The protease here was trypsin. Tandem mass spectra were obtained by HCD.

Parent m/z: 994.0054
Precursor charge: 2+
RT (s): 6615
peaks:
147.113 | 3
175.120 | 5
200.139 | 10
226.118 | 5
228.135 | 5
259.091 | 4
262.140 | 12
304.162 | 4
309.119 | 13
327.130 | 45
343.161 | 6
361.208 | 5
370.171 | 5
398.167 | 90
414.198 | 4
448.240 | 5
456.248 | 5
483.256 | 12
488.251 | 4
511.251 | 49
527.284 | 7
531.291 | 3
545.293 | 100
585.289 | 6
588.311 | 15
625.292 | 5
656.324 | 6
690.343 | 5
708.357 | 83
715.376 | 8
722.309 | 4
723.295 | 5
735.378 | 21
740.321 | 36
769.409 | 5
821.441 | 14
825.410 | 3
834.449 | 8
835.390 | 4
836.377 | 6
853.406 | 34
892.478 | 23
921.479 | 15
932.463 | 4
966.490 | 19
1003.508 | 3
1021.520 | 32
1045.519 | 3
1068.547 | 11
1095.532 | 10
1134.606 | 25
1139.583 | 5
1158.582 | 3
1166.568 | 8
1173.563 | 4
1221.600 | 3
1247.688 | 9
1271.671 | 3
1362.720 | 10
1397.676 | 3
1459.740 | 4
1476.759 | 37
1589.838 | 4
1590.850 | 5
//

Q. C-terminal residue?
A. K (lysine).

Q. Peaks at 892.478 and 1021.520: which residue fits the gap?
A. The step is 129.042; glutamate (E) has residue mass 129.043 and matches it.

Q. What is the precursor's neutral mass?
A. 1985.996 Da, where the mass equals 2 times (m/z − 1.00728).

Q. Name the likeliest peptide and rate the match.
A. [Gln->pyro-Glu]-QSQAINDLLEAIYPSVDK
Confidence: 0.99

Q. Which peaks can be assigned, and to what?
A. 545.293 [y5], 398.167 [b4], 708.357 [y6], 511.251 [b5], 327.130 [b3], 1476.759 [y13], 740.321 [b7], 853.406 [b8], 1021.520 [y9], 1134.606 [y10], 892.478 [y8], 966.490 [b9], 821.441 [y7], 309.119 [b3-H2O], 483.256 [a5], 262.140 [y2], 1095.532 [b10], 200.139 [int(IN-CO)], 1362.720 [y12], 1247.688 [y11], 1166.568 [b11], 527.284 [y5-H2O], 836.377 [b8-NH3], 343.161 [int(IND)], 690.343 [y6-H2O], 370.171 [a4], 723.295 [b7-NH3], 448.240 [y4], 456.248 [int(INDL)], 625.292 [b6], 228.135 [int(IN)], 1590.850 [y14 13C], 361.208 [y3], 1459.740 [y13-NH3], 722.309 [b7-H2O], 1589.838 [y14], 414.198 [int(AIND)], 835.390 [b8-H2O], 1003.508 [y9-H2O], 825.410 [a8], 147.113 [y1]

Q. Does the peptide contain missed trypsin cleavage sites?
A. It has none.